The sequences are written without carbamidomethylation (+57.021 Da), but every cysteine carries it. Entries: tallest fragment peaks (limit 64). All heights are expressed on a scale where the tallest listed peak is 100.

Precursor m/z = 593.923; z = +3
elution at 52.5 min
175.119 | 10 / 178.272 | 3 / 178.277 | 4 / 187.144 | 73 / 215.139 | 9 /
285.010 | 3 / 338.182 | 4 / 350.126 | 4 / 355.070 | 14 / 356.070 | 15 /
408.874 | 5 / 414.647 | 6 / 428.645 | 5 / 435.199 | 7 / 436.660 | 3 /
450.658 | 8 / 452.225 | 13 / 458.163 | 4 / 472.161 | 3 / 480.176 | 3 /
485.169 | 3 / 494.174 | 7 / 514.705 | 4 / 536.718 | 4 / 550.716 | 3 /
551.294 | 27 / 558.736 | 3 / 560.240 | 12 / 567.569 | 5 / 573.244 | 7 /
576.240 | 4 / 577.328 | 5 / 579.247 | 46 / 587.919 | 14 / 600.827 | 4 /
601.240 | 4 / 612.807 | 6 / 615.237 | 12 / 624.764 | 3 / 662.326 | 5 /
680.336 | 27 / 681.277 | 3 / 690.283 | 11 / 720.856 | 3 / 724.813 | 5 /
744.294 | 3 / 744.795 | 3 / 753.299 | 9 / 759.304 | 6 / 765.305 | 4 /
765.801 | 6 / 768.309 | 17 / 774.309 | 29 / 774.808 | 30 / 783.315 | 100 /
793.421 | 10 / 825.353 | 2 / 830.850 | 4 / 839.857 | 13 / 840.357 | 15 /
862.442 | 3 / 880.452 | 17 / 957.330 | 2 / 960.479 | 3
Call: TLGEMNSESLEVNYR with a calcium ion in place of two protons (+37.947 Da) (unlocalised), probability 0.90
Assigned peaks: 175.119: y1; 338.182: y2; 452.225: y3; 551.294: y4; 680.336: y5; 793.421: y6; 880.452: y7; 624.764: y10++; 690.283: y11++; 783.315: y13++; 839.857: y14++; 560.240: y14+++; 215.139: b2; 435.199: y3-NH3; 662.326: y5-H2O; 862.442: y7-H2O; 558.736: y9-H2O++; 681.277: y11-H2O++; 774.309: y13-H2O++; 774.808: y13-NH3++; 830.850: y14-H2O++; 187.144: a2; 587.919: precursor-H2O+++; 840.357: y14++ iso1

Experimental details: Source species: Saccharomyces cerevisiae. Experimental condition: run type: fraction series; material: purified MCM2-7 double hexamer-Sld3/Sld7 protein complex; treatment: BS3 crosslinking; dose: 5 mM BS3; extract: tryptic peptides, size exclusion enriched crosslinked peptides; fraction: SEC fraction 10. Digestion protease: trypsin. Measured on Orbitrap Fusion Lumos.